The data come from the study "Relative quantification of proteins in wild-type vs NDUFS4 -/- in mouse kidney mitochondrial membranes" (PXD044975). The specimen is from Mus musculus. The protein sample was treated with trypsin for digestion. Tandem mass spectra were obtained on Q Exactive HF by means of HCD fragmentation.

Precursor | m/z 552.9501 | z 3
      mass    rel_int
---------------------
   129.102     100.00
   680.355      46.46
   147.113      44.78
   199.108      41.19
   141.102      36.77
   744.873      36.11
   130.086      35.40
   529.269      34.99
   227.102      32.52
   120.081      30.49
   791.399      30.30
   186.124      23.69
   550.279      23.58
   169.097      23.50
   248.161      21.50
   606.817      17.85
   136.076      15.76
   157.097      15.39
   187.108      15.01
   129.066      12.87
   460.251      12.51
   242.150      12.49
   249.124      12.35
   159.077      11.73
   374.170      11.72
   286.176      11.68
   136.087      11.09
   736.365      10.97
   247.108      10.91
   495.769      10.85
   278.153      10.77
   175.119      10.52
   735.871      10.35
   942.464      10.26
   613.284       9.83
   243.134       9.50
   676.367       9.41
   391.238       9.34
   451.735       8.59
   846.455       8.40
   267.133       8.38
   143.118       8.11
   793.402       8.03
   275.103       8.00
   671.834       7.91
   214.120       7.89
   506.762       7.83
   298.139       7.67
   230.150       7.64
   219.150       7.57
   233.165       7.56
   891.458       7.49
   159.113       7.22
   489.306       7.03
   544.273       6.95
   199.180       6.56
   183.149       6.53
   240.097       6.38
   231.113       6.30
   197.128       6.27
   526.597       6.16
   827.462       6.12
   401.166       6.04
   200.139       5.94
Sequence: APEFLSHDRDQLTK 0.99
Modifications: none
Molecular formula: C72H113N21O24
Precursor error: +1.0 ppm
Share of listed intensity explained: 52%
Bonds covered: 9 of 13
Source protein: Acyl-coenzyme A synthetase ACSM2, mitochondrial (Acsm2, Q8K0L3)
Taxon: Mus musculus
Neutral mass: 1655.828 Da
Stretches of unproven order: H7-D10, Q11-L12
Fragment annotation: Imm-F (120.081), y1-H2O (129.102), y1-NH3 (130.086), a2 (141.102), y1 (147.113), b2 (169.097), y2-H2O (230.150), y2 (248.161), b3 (298.139), int. PEF (374.170), y4 (489.306), y8^2 (506.762), y13^3 (529.269), y9^2 (550.279), y10^2 (606.817), y11-NH3^2 (671.834), y11^2 (680.355), y12-H2O^2 (735.871), y12-NH3^2 (736.365), y12^2 (744.873), y13^2 (793.402)